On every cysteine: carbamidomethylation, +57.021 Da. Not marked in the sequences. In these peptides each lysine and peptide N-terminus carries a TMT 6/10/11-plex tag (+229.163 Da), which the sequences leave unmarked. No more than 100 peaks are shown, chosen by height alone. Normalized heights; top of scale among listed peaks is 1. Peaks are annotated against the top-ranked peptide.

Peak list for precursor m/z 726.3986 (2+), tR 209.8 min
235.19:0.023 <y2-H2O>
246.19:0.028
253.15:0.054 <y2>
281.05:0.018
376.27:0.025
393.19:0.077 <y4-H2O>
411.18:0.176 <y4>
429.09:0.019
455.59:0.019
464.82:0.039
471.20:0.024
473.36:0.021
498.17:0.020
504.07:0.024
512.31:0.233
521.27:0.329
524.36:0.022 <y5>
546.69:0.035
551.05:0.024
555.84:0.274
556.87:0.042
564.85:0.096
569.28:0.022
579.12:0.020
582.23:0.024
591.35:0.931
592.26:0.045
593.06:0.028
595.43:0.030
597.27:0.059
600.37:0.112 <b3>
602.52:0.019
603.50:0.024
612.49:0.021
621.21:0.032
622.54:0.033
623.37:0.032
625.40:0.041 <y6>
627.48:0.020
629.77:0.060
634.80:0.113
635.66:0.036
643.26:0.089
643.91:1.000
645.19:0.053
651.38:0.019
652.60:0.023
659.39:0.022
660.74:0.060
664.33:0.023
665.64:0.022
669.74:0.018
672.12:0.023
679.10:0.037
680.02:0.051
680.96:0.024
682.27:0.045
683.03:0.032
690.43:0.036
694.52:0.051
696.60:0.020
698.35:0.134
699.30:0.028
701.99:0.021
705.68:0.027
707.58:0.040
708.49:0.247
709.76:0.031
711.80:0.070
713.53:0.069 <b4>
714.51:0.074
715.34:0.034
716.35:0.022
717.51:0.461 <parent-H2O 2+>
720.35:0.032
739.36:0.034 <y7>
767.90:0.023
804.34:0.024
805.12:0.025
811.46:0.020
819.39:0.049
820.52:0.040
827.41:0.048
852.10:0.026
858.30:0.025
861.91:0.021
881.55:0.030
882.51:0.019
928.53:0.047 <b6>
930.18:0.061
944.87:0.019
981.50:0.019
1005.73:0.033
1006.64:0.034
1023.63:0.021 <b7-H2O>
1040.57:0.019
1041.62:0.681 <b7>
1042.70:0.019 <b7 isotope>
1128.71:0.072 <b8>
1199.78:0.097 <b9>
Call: QIEINTISASF
Probability: 99%
Mods: only the fixed ones; Chemical formula: C62[13C]4H107N14[15N]O21; Calculated monoisotopic mass: 1450.7870 Da; Share of listed intensity explained: 26%; Bond coverage: 7 of 10; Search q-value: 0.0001; Taxon: Rattus norvegicus; Measured neutral mass: 1450.783 Da; Cleavage: one end was not made by the enzyme; Residues whose order the peaks leave open: Q1-E3, S10-F11

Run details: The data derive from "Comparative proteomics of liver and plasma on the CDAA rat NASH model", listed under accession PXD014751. The sample under study is from Rattus norvegicus. Sample conditions: strain: Han Wistar (RjHan:WI); time: 12 weeks on diet; diet: CDAA and CSAA animals mixed in one TMT plex. Digest: trypsin. The fragmentation method was CID, and the measurements were made on Orbitrap Fusion Lumos. MS2 resolution: low (0.5 m/z tolerance).